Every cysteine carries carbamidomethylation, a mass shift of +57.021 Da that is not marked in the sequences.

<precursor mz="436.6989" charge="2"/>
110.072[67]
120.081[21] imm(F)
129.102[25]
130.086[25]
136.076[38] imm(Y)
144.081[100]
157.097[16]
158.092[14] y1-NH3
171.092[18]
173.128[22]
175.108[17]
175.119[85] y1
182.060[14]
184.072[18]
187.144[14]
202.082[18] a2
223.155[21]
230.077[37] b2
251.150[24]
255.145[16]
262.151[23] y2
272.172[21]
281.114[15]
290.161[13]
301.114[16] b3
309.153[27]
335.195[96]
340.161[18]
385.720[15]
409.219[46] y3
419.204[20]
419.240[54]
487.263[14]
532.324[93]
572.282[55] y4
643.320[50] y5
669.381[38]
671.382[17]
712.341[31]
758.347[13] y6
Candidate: NDAYFSR (confidence 0.99)
Mods: none
Calculated monoisotopic mass: 871.3824 Da
Intensity explained: 32%
Cleavages seen: 6 of 6
Source protein: 60s ribosomal protein l5 (A0A0F7SHW7)
Location: 9-15
Organism: Phaffia rhodozyma

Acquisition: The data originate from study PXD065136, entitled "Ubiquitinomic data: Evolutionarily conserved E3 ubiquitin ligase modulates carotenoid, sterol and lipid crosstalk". organism=Phaffia rhodozyma. Experimental condition: strain: CBS 6938; material: cells; time: 12 h culture; extract: K-ε-GG ubiquitin remnant peptide enrichment. enzyme=trypsin. The fragmentation method was HCD, and the measurements were made on Q Exactive HF-X.